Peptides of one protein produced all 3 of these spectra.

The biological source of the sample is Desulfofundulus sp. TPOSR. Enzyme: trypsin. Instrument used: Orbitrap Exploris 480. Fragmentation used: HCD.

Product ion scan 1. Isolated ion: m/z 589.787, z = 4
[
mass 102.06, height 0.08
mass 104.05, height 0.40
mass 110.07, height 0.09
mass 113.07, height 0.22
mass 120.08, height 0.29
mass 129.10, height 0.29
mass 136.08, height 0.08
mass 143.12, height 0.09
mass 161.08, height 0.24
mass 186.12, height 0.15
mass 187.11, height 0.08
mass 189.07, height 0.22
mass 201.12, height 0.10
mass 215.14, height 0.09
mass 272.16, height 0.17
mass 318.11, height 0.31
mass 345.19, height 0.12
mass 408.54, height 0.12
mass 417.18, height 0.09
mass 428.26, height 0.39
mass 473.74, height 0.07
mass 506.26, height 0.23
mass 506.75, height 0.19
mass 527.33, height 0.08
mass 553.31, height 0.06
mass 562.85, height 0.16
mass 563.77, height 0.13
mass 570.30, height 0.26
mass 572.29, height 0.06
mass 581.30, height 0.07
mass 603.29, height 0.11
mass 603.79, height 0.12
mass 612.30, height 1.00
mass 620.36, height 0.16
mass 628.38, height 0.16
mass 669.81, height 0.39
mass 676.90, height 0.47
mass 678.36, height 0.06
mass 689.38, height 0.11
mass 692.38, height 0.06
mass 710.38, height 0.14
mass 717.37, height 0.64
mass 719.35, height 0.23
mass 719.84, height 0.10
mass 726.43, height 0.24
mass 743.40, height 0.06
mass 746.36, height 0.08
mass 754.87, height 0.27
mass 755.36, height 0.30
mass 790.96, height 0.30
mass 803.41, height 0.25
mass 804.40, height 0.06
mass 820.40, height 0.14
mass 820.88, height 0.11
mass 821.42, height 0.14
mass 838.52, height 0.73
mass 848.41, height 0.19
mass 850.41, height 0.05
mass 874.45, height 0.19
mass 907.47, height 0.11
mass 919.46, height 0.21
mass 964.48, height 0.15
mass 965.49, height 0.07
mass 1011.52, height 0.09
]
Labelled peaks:
ion	m/z
y4	553.31
y6	803.41
y7	874.45
y8	1011.52
y8++	506.26
y9++	563.77
y10++	612.30
y10+++	408.54
y11++	669.81
y12++	719.35
y13++	754.87
y14++	820.40
b5	570.30
b6	717.37
b7	848.41
b8	919.46
b15++	820.88
y10-H2O++	603.29
y10-NH3++	603.79
y13-NH3++	746.36
a6	689.38
immonium M	104.05
immonium H	110.07
immonium F	120.08
immonium Y	136.08
y13++ isotope	755.36
Assignment: NIRDAFMAVDPDHASYYKSR
Certainty: 99%
Apparently also in the isolation window: GMEVIDTGKPITVPVGR, charge 3, m/z 590.33; its peaks: b2 189.07, b3 318.11, b4 417.18, y4 428.26, y5 527.33, y6 628.38, y8 838.52

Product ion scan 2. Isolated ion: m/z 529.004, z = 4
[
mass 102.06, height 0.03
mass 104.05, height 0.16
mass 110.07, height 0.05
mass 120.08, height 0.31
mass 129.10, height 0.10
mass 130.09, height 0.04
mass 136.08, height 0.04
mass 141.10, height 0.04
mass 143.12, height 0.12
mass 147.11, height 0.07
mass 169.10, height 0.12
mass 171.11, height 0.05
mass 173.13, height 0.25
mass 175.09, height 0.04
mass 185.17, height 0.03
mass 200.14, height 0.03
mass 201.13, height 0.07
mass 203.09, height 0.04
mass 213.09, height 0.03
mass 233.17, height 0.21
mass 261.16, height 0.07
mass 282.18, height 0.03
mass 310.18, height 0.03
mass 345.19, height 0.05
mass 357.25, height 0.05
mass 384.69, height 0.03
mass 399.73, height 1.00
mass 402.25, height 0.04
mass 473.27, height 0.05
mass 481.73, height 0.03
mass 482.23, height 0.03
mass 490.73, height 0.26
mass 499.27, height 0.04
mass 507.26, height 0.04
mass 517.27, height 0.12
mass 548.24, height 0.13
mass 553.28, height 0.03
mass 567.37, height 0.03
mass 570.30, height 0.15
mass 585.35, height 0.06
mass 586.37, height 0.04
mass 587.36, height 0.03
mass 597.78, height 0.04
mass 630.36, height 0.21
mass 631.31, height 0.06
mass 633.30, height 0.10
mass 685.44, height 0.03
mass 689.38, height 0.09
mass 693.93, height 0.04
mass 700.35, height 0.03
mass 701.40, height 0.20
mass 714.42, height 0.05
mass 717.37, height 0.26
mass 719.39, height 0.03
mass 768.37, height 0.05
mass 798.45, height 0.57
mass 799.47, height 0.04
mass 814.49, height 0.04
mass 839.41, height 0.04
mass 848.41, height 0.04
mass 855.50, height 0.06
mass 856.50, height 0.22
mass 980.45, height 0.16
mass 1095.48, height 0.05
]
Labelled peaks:
ion	m/z
y1	147.11
y2	310.18
y5	631.31
y6	768.37
y6++	384.69
y8	980.45
y8++	490.73
y9	1095.48
y9++	548.24
y10++	597.78
y11++	633.30
b4	499.27
b5	570.30
b6	717.37
b7	848.41
y1-H2O	129.10
y1-NH3	130.09
y8-H2O++	481.73
b5-NH3	553.28
b6-NH3	700.35
a2	200.14
a6	689.38
immonium M	104.05
immonium H	110.07
immonium F	120.08
immonium Y	136.08
y8-H2O++ isotope	482.23
Assignment: NIRDAFMAVDPDHASYYK
Certainty: 99%

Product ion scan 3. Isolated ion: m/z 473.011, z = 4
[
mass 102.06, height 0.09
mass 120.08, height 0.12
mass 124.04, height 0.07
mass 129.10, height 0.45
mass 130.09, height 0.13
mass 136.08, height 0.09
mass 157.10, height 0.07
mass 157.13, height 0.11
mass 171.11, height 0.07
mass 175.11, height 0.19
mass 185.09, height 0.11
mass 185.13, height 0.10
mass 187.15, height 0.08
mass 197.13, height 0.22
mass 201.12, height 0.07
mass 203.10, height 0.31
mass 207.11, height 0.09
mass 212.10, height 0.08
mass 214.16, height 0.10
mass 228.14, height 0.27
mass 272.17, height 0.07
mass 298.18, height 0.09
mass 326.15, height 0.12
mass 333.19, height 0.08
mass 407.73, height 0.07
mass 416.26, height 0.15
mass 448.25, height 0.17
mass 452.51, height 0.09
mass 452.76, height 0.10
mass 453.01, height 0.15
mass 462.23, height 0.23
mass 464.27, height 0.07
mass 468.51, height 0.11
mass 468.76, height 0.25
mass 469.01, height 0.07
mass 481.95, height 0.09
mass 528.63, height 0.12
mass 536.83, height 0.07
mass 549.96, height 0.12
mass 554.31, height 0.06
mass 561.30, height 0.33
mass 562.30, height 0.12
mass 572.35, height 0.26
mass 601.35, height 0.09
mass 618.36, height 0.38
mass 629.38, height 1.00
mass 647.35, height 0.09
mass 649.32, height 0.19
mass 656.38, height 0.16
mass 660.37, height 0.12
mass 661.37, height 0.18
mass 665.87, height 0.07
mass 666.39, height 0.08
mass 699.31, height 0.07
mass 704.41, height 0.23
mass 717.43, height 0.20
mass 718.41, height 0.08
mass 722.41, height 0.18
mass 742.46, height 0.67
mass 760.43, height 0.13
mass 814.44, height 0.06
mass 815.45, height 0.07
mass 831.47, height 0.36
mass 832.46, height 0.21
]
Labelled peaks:
ion	m/z
y3	333.19
y4	462.23
y5	561.30
y6	660.37
y10++	536.83
y11++	601.35
y12++	665.87
y13++	722.41
y13+++	481.95
y15+++	549.96
b15++	814.44
y9-NH3++	464.27
a2	214.16
parent-H2O++++	468.51
parent-NH3++++	468.76
immonium E	102.06
parent-NH3++++ isotope	469.01
Assignment: QLGM[Oxidation]LEEKGVKVVEASR
Certainty: 99%

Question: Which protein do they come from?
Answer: Zinc transport system substrate-binding protein (SAMN02745219_02043, A0A1M6HM04, Desulfofundulus thermosubterraneus).

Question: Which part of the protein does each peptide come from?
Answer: QLGMLEEKGVKVVEASR (101-117), NIRDAFMAVDPDHASYYK (161-178), NIRDAFMAVDPDHASYYKSR (161-180).

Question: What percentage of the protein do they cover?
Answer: 12% (37 of 318 residues).